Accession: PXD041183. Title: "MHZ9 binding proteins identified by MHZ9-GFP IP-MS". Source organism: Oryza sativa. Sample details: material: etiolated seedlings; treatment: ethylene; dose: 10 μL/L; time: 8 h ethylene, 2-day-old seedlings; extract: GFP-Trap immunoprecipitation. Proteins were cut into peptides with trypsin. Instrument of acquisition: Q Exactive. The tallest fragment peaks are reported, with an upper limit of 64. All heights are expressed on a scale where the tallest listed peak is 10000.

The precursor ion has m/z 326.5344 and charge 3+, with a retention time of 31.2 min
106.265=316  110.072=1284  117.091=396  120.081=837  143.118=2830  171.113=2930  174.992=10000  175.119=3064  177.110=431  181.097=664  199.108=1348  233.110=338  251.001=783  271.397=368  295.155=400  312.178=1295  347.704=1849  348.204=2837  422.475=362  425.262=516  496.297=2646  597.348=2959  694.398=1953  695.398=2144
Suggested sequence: LGIPTAIHR, very strong, 99%
Modifications: none
Chemical formula: C44H76N14O11
Matched intensity: 56%
Bonds covered: 7 of 8
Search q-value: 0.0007
Precursor neutral mass: 976.581 Da
Peaks accounted for:
106.265=316 [n/a]  110.072=1284 [imm(H)]  117.091=396 [n/a]  120.081=837 [n/a]  143.118=2830 [a2+]  171.113=2930 [b2+]  174.992=10000 [n/a]  175.119=3064 [y1+]  177.110=431 [n/a]  181.097=664 [internal PT-H2O]  199.108=1348 [internal PT]  233.110=338 [n/a]  251.001=783 [n/a]  271.397=368 [n/a]  295.155=400 [y2-NH3+]  312.178=1295 [y2+]  347.704=1849 [y6++]  348.204=2837 [n/a]  422.475=362 [n/a]  425.262=516 [y3+]  496.297=2646 [y4+]  597.348=2959 [y5+]  694.398=1953 [y6+]  695.398=2144 [n/a]